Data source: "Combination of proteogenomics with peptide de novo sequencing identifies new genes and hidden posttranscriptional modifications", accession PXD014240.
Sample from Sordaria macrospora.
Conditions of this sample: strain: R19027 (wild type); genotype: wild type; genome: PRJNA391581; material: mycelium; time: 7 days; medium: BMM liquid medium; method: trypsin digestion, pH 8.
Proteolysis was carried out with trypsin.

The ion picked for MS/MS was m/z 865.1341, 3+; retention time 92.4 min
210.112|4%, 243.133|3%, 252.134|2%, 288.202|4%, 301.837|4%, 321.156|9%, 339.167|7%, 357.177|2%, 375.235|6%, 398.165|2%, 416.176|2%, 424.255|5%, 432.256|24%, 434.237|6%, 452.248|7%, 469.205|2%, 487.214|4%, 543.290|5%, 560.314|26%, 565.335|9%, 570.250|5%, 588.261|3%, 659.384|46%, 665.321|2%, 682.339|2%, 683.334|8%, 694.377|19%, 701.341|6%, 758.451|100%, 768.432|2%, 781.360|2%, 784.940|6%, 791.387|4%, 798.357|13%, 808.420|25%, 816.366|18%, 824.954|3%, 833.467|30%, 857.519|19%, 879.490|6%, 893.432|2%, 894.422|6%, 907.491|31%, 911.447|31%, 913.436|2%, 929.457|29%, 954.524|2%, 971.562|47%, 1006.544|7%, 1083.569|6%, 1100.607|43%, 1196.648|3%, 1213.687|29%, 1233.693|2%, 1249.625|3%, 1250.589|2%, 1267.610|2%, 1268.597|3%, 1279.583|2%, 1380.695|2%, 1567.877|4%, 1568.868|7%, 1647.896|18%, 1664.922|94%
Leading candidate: ATEGQTIDIPPGSILENVVVQGSLR
Confidence in the match: firm
Other candidates: none close
Mods: none; Molecular formula: C112H189N31O39; Calculated monoisotopic mass: 2592.3759 Da; Matched intensity: 77%; Bonds covered: 17 of 24; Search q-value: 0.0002; Protein: UTP--glucose-1-phosphate uridylyltransferase (SMACR_04810, A0A8S8ZWD4); Protein's organism: Sordaria macrospora; Measured neutral mass: 2592.380 Da; Peptide ends: one end was not made by the enzyme
Labelled peaks:
210.112|4% <?>, 243.133|3% <internal LE>, 252.134|2% <internal PPG>, 288.202|4% <y2>, 301.837|4% <?>, 321.156|9% <?>, 339.167|7% <internal PPGS>, 357.177|2% <internal LEN>, 375.235|6% <y3>, 398.165|2% <?>, 416.176|2% <internal TEGQ>, 424.255|5% <?>, 432.256|24% <y4>, 434.237|6% <?>, 452.248|7% <internal PPGSI>, 469.205|2% <b5-H2O>, 487.214|4% <b5>, 543.290|5% <y5-NH3>, 560.314|26% <y5>, 565.335|9% <internal PPGSIL>, 570.250|5% <b6-H2O>, 588.261|3% <b6>, 659.384|46% <y6>, 665.321|2% <?>, 682.339|2% <?>, 683.334|8% <b7-H2O>, 694.377|19% <?>, 701.341|6% <b7>, 758.451|100% <y7>, 768.432|2% <?>, 781.360|2% <?>, 784.940|6% <?>, 791.387|4% <?>, 798.357|13% <b8-H2O>, 808.420|25% <?>, 816.366|18% <b8>, 824.954|3% <?>, 833.467|30% <?>, 857.519|19% <y8>, 879.490|6% <?>, 893.432|2% <?>, 894.422|6% <?>, 907.491|31% <?>, 911.447|31% <b9-H2O>, 913.436|2% <?>, 929.457|29% <b9>, 954.524|2% <?>, 971.562|47% <y9>, 1006.544|7% <?>, 1083.569|6% <y10-NH3>, 1100.607|43% <y10>, 1196.648|3% <?>, 1213.687|29% <y11>, 1233.693|2% <?>, 1249.625|3% <?>, 1250.589|2% <b13-NH3>, 1267.610|2% <b13>, 1268.597|3% <?>, 1279.583|2% <?>, 1380.695|2% <b14>, 1567.877|4% <y15>, 1568.868|7% <y15 M+1>, 1647.896|18% <y16-NH3>, 1664.922|94% <y16>